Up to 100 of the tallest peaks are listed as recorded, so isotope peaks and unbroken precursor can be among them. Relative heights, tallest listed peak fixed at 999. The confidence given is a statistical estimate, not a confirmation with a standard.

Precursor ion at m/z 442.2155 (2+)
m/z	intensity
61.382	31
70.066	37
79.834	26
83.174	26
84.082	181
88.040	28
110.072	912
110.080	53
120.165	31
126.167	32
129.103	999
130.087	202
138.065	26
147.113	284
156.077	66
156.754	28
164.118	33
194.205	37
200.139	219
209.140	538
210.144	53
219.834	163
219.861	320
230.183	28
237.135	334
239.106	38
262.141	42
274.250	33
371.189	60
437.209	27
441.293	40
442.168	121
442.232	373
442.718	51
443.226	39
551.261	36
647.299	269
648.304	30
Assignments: 129.103 (y1-18), 110.072 (imm H), 209.140 (a2), 237.135 (b2), 147.113 (y1), 647.299 (y6), 130.087 (y1-17), 84.082 (imm K-17), 210.144 (a2 M+1), 262.141 (y2), 551.261 (b5), 648.304 (y6 M+1), 88.040 (imm D), 437.209 (b4)
Top candidate: HVAENADK
P(correct): 99%
Modified residues: none
Formula: C36H58N12O14
Calculated monoisotopic mass: 882.4195 Da
Precursor error: -3.5 ppm
Matched intensity: 67%
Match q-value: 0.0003
Residues the ladder does not order: H1-V2, A3-E4

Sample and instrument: This one is from Drosophila melanogaster. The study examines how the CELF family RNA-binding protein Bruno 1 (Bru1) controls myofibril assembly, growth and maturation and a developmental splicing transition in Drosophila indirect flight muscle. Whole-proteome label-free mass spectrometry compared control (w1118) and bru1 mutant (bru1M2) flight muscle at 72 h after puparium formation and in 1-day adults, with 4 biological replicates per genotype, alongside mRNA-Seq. Recorded for this sample: material: flight muscle. Digestion of the proteins employed trypsin. Recorded with HCD fragmentation (instrument: Q Exactive HF).